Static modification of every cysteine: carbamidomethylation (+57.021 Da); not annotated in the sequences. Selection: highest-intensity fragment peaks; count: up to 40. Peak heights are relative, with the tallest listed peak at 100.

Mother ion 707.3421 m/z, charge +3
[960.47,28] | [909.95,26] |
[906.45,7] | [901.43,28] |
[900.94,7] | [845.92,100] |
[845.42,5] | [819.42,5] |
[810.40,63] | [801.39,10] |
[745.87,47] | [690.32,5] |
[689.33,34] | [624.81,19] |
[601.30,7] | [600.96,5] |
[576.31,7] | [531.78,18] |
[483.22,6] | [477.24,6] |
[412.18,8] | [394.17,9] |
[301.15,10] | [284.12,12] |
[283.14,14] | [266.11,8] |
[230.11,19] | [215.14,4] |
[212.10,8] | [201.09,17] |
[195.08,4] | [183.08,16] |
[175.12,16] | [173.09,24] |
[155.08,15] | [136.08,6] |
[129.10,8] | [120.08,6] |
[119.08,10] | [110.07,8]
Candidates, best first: {"EATQAEIEADRSYQH[+15.9949]SLR": "70%"}
Observed mass: 2119.004 Da
Peak annotations:
* 110.07 = imm H
* 136.08 = imm Y
* 173.09 = a2
* 175.12 = y1
* 183.08 = b2-H2O
* 201.09 = b2
* 212.10 = internal TQ-H2O
* 230.11 = internal TQ
* 283.14 = internal ATQ-H2O
* 284.12 = b3-H2O
* 301.15 = internal ATQ
* 412.18 = b4-H2O
* 483.22 = b5-H2O
* 531.78 = y8++
* 624.81 = y10++
* 689.33 = y11++
* 745.87 = y12++
* 810.40 = y13++
* 819.42 = y6
* 845.92 = y14++
* 900.94 = y15-H2O++
* 901.43 = y15-NH3++
* 906.45 = y7
* 909.95 = y15++
* 960.47 = y16++

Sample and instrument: This one is from Homo sapiens. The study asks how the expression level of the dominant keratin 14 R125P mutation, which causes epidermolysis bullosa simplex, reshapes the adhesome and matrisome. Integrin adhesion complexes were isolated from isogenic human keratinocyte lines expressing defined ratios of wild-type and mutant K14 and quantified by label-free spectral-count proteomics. The sample: material: integrin adhesion complexes from keratinocytes; time: 72 h culture; extract: DTBP-crosslinked integrin adhesion complex isolation, in-gel trypsin digestion. The digesting enzyme was trypsin. Instrument = Q Exactive HF.